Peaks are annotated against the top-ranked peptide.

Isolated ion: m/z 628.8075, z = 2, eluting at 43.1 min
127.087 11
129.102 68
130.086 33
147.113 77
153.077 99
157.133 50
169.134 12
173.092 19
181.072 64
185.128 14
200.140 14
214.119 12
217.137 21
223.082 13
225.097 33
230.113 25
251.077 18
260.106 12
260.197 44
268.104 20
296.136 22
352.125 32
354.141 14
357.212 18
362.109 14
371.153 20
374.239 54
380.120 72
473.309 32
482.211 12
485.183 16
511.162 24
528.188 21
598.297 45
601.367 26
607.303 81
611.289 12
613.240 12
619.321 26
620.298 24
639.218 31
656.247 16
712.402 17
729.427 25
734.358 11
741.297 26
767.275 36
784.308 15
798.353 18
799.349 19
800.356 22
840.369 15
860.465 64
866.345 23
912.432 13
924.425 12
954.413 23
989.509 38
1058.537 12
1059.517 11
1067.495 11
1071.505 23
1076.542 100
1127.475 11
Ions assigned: 147.113 -> y1, 260.197 -> y2, 374.239 -> y3, 473.309 -> y4, 601.367 -> y5, 729.427 -> y6, 860.465 -> y7, 989.509 -> y8, 1076.542 -> y9, 181.072 -> b1, 268.104 -> b2, 528.188 -> b4, 656.247 -> b5, 784.308 -> b6, 129.102 -> y1-H2O, 130.086 -> y1-NH3, 357.212 -> y3-NH3, 712.402 -> y6-NH3, 1058.537 -> y9-H2O, 1059.517 -> y9-NH3, 639.218 -> b5-NH3, 767.275 -> b6-NH3, 866.345 -> b7-NH3, 153.077 -> a1, 620.298 -> prec-NH3++, 214.119 -> internal-VN, 260.106 -> internal-MQ
Best candidate: (carb)-HSEMQQVNLK
How sure: 0.90
Other contenders: none close
Elemental formula: C51H85N17O18S
Precursor mass error: +2.0 ppm
Bonds covered: 9 of 9
Source protein: Coatomer subunit beta' (LOC113504086, A0A7E5WNS7)
Species: Trichoplusia ni
Precursor neutral mass: 1255.600 Da
Residues the ladder does not order: none

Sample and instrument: The sample comes from Trichoplusia ni. Sample conditions: strain: High Five cells; material: purified recombinant human UBR4/KCMF1/CALM1 complex with copurified insect proteins; extract: HisTrap affinity and size-exclusion purification. Digestion was done with trypsin. The fragmentation method was HCD, and the measurements were made on Orbitrap Exploris 480.